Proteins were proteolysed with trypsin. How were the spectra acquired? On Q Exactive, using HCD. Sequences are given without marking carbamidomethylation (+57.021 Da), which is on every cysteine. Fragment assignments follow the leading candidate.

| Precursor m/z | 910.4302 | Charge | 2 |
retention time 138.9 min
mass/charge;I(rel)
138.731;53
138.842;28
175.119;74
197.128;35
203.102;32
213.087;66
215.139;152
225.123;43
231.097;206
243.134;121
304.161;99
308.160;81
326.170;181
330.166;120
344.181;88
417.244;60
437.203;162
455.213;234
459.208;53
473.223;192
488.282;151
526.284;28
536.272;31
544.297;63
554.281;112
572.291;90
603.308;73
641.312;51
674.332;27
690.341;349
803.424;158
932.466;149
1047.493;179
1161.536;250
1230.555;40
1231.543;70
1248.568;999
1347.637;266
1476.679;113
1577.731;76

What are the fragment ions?
175.119 y1 | 304.161 y2 | 417.244 y3 | 488.282 y4 | 603.308 y5 | 690.341 y6 | 803.424 y7 | 932.466 y8 | 1047.493 y9 | 1161.536 y10 | 1248.568 y11 | 1347.637 y12 | 1476.679 y13 | 1577.731 y14 | 243.134 b2 | 344.181 b3 | 473.223 b4 | 572.291 b5 | 1230.555 y11-18 | 1231.543 y11-17 | 225.123 b2-18 | 326.170 b3-18 | 455.213 b4-18 | 554.281 b5-18 | 641.312 b6-18 | 215.139 a2 | 544.297 a5 | 203.102 internal-TE-28 | 213.087 internal-TE-18 | 231.097 internal-TE | 330.166 internal-TEV

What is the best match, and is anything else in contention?
#1 ELTEVSNDEISDAIER: 0.99

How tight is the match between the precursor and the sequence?
A theoretical m/z of 910.4314 puts the error at -1.4 ppm.

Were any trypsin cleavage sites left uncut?
Missed cleavages: none.

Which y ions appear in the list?
y1, y2, y3, y4, y5, y6, y7, y8, y9, y10, y11, y12, y13 and y14.

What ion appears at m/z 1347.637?
m/z 1347.637 corresponds to y12, i.e. the last 12 residues (VSNDEISDAIER), charge 1+.